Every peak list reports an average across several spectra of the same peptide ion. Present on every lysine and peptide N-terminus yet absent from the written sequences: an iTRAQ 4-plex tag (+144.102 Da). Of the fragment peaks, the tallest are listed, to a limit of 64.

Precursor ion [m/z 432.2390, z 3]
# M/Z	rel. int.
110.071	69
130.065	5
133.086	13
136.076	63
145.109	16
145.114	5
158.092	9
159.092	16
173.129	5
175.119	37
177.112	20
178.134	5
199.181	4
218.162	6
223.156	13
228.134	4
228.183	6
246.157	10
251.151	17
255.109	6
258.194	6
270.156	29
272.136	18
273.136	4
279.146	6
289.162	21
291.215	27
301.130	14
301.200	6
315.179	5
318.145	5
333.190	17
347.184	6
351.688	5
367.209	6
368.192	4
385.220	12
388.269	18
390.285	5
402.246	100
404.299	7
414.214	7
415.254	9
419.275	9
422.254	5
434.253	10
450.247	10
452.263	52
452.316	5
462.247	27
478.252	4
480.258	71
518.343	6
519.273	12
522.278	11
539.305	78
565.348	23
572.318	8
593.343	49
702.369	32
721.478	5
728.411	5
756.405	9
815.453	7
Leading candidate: TSFLYHLNR - 99%
Intensity explained: 76% | Order taken from the database: none
Interpreted peaks:
m/z 110.071: immonium H
m/z 136.076: immonium Y
m/z 145.109: intact tag
m/z 158.092: y1-NH3+
m/z 175.119: y1+
m/z 218.162: a1+
m/z 223.156: internal HL-CO
m/z 228.134: internal LN
m/z 246.157: b1+
m/z 251.151: internal HL
m/z 270.156: y4++
m/z 272.136: y2-NH3+
m/z 273.136: internal YH-CO
m/z 289.162: y2+
m/z 301.130: internal YH
m/z 315.179: b2-H2O+
m/z 333.190: b2+
m/z 351.688: y5++
m/z 385.220: y3-NH3+
m/z 402.246: y3+
m/z 414.214: internal LYH
m/z 452.263: a3+
m/z 462.247: b3-H2O+
m/z 480.258: b3+
m/z 522.278: y4-NH3+
m/z 539.305: y4+
m/z 565.348: a4+
m/z 593.343: b4+
m/z 702.369: y5+
m/z 728.411: a5+
m/z 756.405: b5+
m/z 815.453: y6+

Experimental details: In terms of species, the sample is from Plasmodium falciparum. Peptides were fragmented with HCD.